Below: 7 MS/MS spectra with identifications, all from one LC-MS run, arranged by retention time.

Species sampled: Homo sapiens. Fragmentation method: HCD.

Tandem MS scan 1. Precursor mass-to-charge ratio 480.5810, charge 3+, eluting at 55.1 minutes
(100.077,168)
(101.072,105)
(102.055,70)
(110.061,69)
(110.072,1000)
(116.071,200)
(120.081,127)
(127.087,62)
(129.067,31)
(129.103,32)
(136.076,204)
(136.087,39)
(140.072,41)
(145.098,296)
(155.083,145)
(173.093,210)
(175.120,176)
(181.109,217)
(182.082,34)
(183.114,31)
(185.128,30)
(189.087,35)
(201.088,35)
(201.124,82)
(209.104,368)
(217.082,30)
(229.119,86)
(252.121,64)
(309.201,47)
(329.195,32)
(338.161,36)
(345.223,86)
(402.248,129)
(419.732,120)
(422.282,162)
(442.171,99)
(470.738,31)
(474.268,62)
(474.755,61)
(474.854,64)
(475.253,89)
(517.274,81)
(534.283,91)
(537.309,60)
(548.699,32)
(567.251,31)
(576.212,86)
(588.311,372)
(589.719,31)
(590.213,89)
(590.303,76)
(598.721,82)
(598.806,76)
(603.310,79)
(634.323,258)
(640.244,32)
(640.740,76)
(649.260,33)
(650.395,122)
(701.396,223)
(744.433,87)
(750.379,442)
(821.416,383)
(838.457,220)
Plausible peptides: {"ATAETQHIADQVR": "firm"}
Monoisotopic mass: 1438.7165 Da; Precursor mass error: +3.3 ppm; Cleavages seen: 9 of 12; Stretches of unproven order: A1-T2, T5-Q6, Q11-V12
Interpreted peaks: 110.07: imm H, 588.31: y5, 145.10: a2, 634.32: y11^2, 701.40: y6, 838.46: y7, 173.09: b2, 175.12: y1, 155.08: b2-18, 402.25: y3, 419.73: y7^2, 101.07: imm Q, 534.28: y9^2, 475.25: y8-17^2, 517.27: y4, 598.81: y10^2, 102.06: imm E, 474.76: y8-18^2, 201.09: AE internal, 185.13: IA internal

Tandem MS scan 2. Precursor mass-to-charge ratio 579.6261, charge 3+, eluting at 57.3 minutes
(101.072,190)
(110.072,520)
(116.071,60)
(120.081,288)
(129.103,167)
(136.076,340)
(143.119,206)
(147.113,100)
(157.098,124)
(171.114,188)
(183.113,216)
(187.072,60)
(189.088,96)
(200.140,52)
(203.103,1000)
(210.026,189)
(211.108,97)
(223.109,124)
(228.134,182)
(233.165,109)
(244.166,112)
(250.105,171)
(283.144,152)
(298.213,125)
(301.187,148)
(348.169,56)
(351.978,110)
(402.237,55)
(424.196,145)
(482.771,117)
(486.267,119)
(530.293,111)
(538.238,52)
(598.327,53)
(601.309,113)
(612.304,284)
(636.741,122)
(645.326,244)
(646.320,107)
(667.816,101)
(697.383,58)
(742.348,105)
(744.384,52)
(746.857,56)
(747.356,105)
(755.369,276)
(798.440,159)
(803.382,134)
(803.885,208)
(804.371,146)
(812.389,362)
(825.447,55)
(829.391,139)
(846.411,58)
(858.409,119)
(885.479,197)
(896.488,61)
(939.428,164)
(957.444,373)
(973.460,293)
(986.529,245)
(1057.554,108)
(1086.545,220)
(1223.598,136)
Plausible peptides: {"INSAQHLDNVDQTGPK": "firm"}
Monoisotopic mass: 1735.8489 Da; Precursor mass error: +4.3 ppm; Cleavages seen: 12 of 15; Stretches of unproven order: S3-Q5, D8-N9
Interpreted peaks: 110.07: imm H, 812.39: y15^2, 973.46: y9, 612.30: y11^2, 755.37: y14^2, 645.33: y6, 1086.55: y10, 803.89: y15-17^2, 101.07: imm Q, 228.13: b2, 129.10: y1-18, 301.19: y3, 424.20: SAQH internal, 1223.60: y11, 803.38: y15-18^2, 244.17: y2, 530.29: y5, 747.36: b14^2, 667.82: y12-17^2, 147.11: y1, 211.11: b2-17, 746.86: y14-17^2, 402.24: y4, 744.38: y7, 200.14: a2

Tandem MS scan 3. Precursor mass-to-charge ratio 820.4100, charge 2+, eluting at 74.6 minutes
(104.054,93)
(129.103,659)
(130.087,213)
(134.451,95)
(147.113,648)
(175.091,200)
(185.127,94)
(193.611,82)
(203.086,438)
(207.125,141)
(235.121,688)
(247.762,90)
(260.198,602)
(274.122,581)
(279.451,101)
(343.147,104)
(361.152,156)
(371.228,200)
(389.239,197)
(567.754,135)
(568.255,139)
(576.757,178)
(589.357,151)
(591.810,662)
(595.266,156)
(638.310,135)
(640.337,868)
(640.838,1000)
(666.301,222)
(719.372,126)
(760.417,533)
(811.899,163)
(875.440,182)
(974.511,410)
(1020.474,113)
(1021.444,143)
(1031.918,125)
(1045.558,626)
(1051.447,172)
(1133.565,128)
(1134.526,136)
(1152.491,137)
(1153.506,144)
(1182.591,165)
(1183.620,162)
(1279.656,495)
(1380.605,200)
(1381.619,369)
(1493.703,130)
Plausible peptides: {"MAASPHAVDGNTVELK": "firm"}
Monoisotopic mass: 1638.8036 Da; Precursor mass error: +1.2 ppm; Cleavages seen: 13 of 15; Stretches of unproven order: M1-A2, G10-N11
Interpreted peaks: 640.84: y12^2 M+1, 640.34: y12^2, 235.12: PH internal, 591.81: y11^2, 129.10: y1-18, 147.11: y1, 1045.56: y10, 260.20: y2, 274.12: b3, 760.42: y7, 1279.66: y12, 203.09: b2, 974.51: y9, 666.30: b7, 130.09: y1-17, 175.09: a2, 371.23: y3-18, 1380.61: b14, 389.24: y3, 875.44: y8, 576.76: b12^2, 1051.45: b11, 1182.59: y11, 811.90: parent-17^2, 595.27: b6, 361.15: b4, 589.36: y5, 207.13: PH-28 internal, 568.26: b12-17^2, 1152.49: b12, 638.31: a7, 567.75: b12-18^2, 1493.70: b15, 719.37: y14^2, 343.15: b4-18, 104.05: imm M

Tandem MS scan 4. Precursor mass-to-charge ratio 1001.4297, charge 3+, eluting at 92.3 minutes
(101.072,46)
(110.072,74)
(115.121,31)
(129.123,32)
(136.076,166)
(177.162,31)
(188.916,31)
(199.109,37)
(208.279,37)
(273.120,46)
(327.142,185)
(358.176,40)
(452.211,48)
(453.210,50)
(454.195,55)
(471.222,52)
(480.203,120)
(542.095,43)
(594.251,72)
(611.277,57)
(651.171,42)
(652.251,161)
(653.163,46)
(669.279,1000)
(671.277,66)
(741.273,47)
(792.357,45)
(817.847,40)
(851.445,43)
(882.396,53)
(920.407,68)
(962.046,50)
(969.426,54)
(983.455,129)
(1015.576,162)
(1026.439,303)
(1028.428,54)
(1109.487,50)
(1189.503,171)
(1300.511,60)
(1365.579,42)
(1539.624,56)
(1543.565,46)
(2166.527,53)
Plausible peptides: {"TGNPTGTYQNGYDSTQQYGSNVPNMHNG": "good"}
Monoisotopic mass: 3001.2533 Da; Precursor mass error: +4.7 ppm; Cleavages seen: 10 of 27; Stretches of unproven order: T1-N3, P4-T5, G6-Y8, N10-Q17, N21-V22, P23-M25, H26-G28
Interpreted peaks: 669.28: y6, 1026.44: y10, 327.14: y3, 1189.50: y11, 136.08: imm Y, 652.25: y6-17, 480.20: PNMH internal, 110.07: imm H, 594.25: PNMHN internal, 920.41: b9, 611.28: b7-18, 1539.62: b15-18, 454.20: b5-17, 969.43: y9, 882.40: y8, 471.22: b5, 453.21: b5-18, 273.12: b3, 101.07: imm Q, 792.36: b8, 1365.58: y25^2, 358.18: TQQ internal, 199.11: PT internal

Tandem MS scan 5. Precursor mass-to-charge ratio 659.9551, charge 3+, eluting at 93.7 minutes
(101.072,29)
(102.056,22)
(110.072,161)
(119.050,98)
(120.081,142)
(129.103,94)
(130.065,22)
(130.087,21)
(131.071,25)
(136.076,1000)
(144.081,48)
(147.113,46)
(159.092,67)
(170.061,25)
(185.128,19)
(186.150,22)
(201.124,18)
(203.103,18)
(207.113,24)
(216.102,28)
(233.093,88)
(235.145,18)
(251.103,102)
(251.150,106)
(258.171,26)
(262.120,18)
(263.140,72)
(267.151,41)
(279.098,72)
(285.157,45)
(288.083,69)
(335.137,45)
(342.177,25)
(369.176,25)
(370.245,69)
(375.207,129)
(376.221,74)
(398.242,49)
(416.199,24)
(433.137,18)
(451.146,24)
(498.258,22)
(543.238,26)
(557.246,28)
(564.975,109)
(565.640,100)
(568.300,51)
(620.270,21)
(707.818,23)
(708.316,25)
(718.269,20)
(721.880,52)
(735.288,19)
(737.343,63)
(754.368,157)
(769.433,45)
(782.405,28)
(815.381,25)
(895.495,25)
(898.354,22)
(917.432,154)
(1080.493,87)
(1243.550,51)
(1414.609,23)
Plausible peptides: {"YDGDIGNYYYGQGHPMK": "firm"}
Monoisotopic mass: 1976.8363 Da; Precursor mass error: +3.6 ppm; Cleavages seen: 9 of 16; Stretches of unproven order: Y1-D2, G3-D4, G6-N7, G11-H14, P15-M16
Interpreted peaks: 136.08: imm Y, 110.07: imm H, 754.37: y7, 917.43: y8, 375.21: y3, 251.10: a2, 129.10: y1-18, 1080.49: y9, 279.10: b2, 288.08: DGD internal, 737.34: y7-17, 1243.55: y10, 147.11: y1, 285.16: IGN internal, 335.14: GNY internal, 101.07: imm Q, 369.18: y7-17^2, 708.32: y12^2 M+1, 451.15: b4, 1414.61: y12, 707.82: y12^2, 898.35: b8, 130.09: y1-17, 718.27: b7-17, 735.29: b7, 433.14: b4-18

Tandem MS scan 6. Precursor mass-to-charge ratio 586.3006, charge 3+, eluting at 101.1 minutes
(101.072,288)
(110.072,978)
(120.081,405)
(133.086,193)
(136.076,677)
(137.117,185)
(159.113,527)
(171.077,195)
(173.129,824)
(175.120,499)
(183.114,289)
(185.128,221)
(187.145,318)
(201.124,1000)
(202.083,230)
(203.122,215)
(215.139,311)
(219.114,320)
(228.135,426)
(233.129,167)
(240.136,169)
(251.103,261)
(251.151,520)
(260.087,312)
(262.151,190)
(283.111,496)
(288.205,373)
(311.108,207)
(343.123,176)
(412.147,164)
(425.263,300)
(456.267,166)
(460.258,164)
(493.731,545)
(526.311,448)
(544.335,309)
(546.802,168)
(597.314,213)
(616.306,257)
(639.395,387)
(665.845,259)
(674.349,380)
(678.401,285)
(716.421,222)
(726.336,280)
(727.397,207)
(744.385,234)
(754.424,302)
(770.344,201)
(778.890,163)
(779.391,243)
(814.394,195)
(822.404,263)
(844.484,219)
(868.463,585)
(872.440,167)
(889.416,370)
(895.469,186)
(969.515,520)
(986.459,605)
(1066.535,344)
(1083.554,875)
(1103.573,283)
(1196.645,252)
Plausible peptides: {"LSGDSTLNTNDLTHLR": "firm"}
Monoisotopic mass: 1755.8751 Da; Precursor mass error: +2.7 ppm; Cleavages seen: 12 of 15; Stretches of unproven order: G3-T6
Interpreted peaks: 201.12: b2, 110.07: imm H, 1083.55: y9, 173.13: a2, 868.46: y7, 969.52: y8, 251.15: HL internal, 175.12: y1, 526.31: y4, 228.14: LN internal, 639.40: y5, 288.21: y2, 1066.54: y9-17, 187.15: TL-28 internal, 260.09: SGD internal, 215.14: TL internal, 754.42: y6, 425.26: y3, 183.11: b2-18, 822.40: y15^2, 1196.65: y10, 779.39: y14^2 M+1, 240.14: b3-18, 778.89: y14^2

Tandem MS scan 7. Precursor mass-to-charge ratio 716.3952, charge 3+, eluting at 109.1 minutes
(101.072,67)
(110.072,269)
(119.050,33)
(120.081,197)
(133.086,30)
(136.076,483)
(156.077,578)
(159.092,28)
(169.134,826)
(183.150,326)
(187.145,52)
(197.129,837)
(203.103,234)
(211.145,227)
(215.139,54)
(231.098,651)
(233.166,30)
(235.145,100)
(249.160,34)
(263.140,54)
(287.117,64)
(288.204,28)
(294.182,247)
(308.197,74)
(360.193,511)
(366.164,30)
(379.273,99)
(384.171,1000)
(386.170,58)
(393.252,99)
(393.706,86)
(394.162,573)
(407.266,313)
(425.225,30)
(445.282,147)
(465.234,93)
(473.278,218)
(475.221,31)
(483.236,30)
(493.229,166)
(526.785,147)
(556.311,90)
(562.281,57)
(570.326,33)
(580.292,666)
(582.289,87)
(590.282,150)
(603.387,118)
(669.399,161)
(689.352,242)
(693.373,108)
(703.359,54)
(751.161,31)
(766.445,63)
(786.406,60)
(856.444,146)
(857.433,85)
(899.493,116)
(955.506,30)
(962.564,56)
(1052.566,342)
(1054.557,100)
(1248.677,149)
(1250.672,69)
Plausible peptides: {"TEYVPVPIPVPVYIPVPMH": "firm"}
Monoisotopic mass: 2146.1537 Da; Precursor mass error: +4.7 ppm; Cleavages seen: 16 of 18; Stretches of unproven order: T1-E2, P9-V10
Interpreted peaks: 384.17: y3, 197.13: VP internal, 169.13: VP-28 internal, 580.29: y5, 231.10: b2, 156.08: y1, 394.16: b3, 360.19: YVP internal, 136.08: imm Y, 1052.57: y9, 183.15: PI-28 internal, 407.27: PVPI internal, 110.07: imm H, 294.18: PVP internal, 689.35: b6, 203.10: a2, 211.15: PI internal, 473.28: PVYI internal, 493.23: b4, 669.40: PVPVYI internal, 590.28: b5, 1248.68: y11, 526.79: y9^2, 856.44: y7, 603.39: PVPIPV internal, 899.49: b8, 693.37: y6, 235.15: YV-28 internal, 393.25: VPVP internal, 465.23: a4, 556.31: PVPVY internal, 308.20: PIP internal, 287.12: y2, 786.41: b7, 263.14: YV internal, 570.33: PVYIP internal, 475.22: b4-18, 425.23: PVPM internal, 483.24: y4, 955.51: y8, 366.16: a3